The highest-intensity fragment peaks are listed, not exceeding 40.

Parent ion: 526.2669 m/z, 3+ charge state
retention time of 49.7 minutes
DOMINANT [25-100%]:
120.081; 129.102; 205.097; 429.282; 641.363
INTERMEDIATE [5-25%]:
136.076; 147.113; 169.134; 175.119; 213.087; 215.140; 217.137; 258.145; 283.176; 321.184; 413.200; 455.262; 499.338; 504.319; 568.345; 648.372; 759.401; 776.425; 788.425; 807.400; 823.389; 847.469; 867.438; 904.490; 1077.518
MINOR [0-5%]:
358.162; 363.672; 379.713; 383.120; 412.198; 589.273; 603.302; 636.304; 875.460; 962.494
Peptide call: SGLLEDSSFPDPGKK
P(correct): 99%
Lower-ranked matches: none close
Formula: C69H109N17O25; Calculated monoisotopic mass: 1575.7781 Da; Explained intensity: 54%; Backbone bonds with an ion: 8 of 14; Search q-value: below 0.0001; Taxon: Mus musculus
Ions assigned: y1+ = 147.113; y4+ = 429.282; y6+ = 641.363; y6++ = 321.184; y7+ = 788.425; y8+ = 875.460; y9+ = 962.494; y10+ = 1077.518; b3+ = 258.145; y1-H2O+ = 129.102; internal PD = 213.087; internal PGK = 283.176; internal LED = 358.162; immonium F = 120.081

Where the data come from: The analysed material came from Mus musculus. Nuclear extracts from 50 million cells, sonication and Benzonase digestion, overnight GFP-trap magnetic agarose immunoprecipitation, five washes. Conditions of this sample: material: nuclear extract; extract: GFP-trap immunoprecipitate. Digestion was done with trypsin. Tandem mass spectra were obtained on Q Exactive HF-X by means of HCD fragmentation.